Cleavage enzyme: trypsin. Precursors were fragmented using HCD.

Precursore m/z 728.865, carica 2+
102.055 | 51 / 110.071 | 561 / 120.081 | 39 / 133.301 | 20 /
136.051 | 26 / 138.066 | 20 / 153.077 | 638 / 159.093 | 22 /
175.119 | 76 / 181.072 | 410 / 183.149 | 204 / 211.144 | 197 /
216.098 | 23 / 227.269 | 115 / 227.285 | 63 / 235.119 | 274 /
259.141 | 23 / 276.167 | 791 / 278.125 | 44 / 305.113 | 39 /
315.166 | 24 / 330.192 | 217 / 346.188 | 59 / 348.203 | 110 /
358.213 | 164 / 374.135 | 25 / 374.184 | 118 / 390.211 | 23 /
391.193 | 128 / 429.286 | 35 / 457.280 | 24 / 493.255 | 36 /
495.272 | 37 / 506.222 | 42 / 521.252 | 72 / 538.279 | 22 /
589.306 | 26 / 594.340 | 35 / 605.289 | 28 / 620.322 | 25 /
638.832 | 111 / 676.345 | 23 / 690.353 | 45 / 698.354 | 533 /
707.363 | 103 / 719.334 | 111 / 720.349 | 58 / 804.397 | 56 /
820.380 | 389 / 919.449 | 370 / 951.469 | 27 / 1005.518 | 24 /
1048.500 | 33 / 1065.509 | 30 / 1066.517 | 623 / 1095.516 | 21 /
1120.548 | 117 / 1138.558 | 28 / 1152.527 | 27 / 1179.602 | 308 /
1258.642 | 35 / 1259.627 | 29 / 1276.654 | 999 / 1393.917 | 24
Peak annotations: 175.119 y1 +R | 276.167 y2 +T | 391.193 y3 +D | 506.222 y4 +D | 605.289 y5 +V | 719.334 y6 +N | 820.380 y7 +T | 919.449 y8 +V | 1179.602 y10 +LF | 1276.654 y11 +P | 638.832 y11^2 | 181.072 b1 +[+43.0058]-H | 278.125 b2 +P | 538.279 b4 +LF | 259.141 y2-17 | 1258.642 y11-18 | 1259.627 y11-17 | 153.077 a1 | 720.349 precursor-17^2 | 183.149 int(PL-28) | 211.144 int(PL) | 216.098 int(TN) | 315.166 int(VTN) | 358.213 int(PLF) | 457.280 int(PLFV) | 110.071 imm. H | 120.081 imm. F
Putative IDs:
1) [+43.0058]-HPLFVTNVDDTR (highly likely, 90%)
Modifications: carbamylation on the N-terminus
Backbone bonds with an ion: 10 of 11
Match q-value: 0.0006
Observed mass: 1455.715 Da
Residues the ladder does not order: L3-F4